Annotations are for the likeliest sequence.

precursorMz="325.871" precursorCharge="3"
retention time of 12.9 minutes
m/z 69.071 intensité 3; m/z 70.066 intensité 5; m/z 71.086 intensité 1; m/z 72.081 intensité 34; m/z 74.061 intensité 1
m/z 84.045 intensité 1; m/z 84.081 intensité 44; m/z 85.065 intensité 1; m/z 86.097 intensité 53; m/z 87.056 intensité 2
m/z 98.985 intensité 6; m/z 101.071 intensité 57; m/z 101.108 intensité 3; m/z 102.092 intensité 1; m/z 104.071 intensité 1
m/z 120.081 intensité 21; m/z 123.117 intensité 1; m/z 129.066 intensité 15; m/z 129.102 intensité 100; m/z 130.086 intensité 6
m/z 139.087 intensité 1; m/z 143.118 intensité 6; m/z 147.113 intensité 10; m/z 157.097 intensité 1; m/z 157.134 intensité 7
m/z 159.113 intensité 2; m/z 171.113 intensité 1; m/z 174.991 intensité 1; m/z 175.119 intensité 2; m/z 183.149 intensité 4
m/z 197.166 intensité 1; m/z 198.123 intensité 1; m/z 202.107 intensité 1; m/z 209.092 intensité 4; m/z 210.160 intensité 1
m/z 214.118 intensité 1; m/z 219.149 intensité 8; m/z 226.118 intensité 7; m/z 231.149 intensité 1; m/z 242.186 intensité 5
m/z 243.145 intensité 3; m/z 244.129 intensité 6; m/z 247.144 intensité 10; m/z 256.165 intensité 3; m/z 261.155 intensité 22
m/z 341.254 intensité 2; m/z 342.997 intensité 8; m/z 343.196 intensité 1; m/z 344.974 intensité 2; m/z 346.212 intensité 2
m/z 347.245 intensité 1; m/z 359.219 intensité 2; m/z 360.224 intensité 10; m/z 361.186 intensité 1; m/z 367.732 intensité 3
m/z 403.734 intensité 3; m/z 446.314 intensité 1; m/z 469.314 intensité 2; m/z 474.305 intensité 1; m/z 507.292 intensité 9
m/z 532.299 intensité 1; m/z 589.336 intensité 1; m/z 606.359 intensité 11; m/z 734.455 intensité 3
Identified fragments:
147.113,y1
74.061,y1^2+
261.155,y2
360.224,y3
507.292,y4
606.359,y5
734.455,y6
367.732,y6^2+
129.066,b2
469.314,b5
129.102,y1-H2O
130.086,y1-NH3
243.145,y2-H2O
244.129,y2-NH3
343.196,y3-NH3
589.336,y5-NH3
359.219,y6-NH3^2+
101.071,a2
214.118,int(VN)
219.149,int(VF-CO)
242.186,int(IK)
247.144,int(VF)
341.254,int(IKV)
346.212,int(VFV)
361.186,int(FVN)
474.305,int(KVFV)
72.081,imm(V)
84.081,imm(K-NH3)
86.097,imm(L/I)
87.056,imm(N)
101.108,imm(K)
120.081,imm(F)
Assignment: GAIKVFVNK
Est. probability: 0.99
Elemental formula: C46H78N12O11
Calculated monoisotopic mass: 974.5913 Da
Bonds covered: 7 of 8
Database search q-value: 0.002
Protein: WD repeat-containing protein 44 (WDR44, Q5JSH3)
Organism: Homo sapiens
Order not fixed by the main ion series: G1-A2

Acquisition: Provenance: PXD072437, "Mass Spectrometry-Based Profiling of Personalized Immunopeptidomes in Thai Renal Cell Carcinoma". The sample material stems from Homo sapiens. Immunopeptidomes of renal cell carcinoma tumours from 13 patients were profiled to find tumour-specific HLA class I ligands and neoantigens. Patient exome sequencing gave personalised protein databases. Peptides were identified by database search and de novo sequencing, and each tumour's peptides were fractionated and run as a fraction series. Sample details: material: kidney tumour tissue; clinical group: renal cell carcinoma; extract: HLA class I immunopeptides (W6/32 immunoprecipitation); fraction: 1. Protease digestion: not performed. Instrument for these spectra: Q Exactive HF.